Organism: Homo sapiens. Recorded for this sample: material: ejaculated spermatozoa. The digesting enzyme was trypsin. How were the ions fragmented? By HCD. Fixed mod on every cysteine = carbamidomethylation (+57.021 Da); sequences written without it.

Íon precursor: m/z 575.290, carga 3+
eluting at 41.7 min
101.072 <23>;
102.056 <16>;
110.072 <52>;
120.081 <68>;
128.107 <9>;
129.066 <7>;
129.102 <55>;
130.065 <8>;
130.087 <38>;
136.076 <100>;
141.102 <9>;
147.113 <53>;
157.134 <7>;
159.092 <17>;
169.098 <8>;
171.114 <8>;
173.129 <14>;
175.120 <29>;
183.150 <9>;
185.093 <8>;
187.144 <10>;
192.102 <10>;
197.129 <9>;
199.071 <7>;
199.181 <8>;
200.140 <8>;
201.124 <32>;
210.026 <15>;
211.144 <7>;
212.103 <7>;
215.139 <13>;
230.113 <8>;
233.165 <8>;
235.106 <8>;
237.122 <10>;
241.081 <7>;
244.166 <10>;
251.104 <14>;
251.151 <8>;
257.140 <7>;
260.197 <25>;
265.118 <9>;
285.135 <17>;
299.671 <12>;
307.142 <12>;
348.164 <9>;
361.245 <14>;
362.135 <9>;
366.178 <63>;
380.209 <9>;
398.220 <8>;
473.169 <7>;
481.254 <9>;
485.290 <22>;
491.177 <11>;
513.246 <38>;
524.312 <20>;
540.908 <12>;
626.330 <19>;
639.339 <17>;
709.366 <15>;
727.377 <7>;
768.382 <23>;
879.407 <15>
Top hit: N(+0.98)LHFLTTQEDYTLK (99%)
Formula: C78H118N18O26
Theoretical neutral mass: 1722.8465 Da
Bonds covered: 10 of 13
Protein: Fibrinogen-like protein 1 (FGL1, Q08830)
Neutral mass: 1722.848 Da
Order taken from the database: N1-H3, T7-Q8
Ion assignments: {"y1": 147.113, "y2": 260.197, "y3": 361.245, "y4": 524.312, "y5": 639.339, "y6": 768.382, "b3": 366.178, "b4": 513.246, "b5": 626.330, "b6": 727.377, "y1-H2O": 129.102, "y1-NH3": 130.087, "y7-NH3": 879.407, "b3-H2O": 348.164, "b6-H2O": 709.366, "a2": 201.124, "LT-CO internal": 187.144, "LT-H2O internal": 197.129, "TQ-H2O internal": 212.103, "LT internal": 215.139, "TQ internal": 230.113, "YT-CO internal": 237.122, "LH internal": 251.151, "HF-CO internal": 257.140, "YT internal": 265.118, "HF internal": 285.135, "LHF internal": 398.220, "immonium Q": 101.072, "immonium E": 102.056, "immonium H": 110.072, "immonium F": 120.081, "immonium Y": 136.076}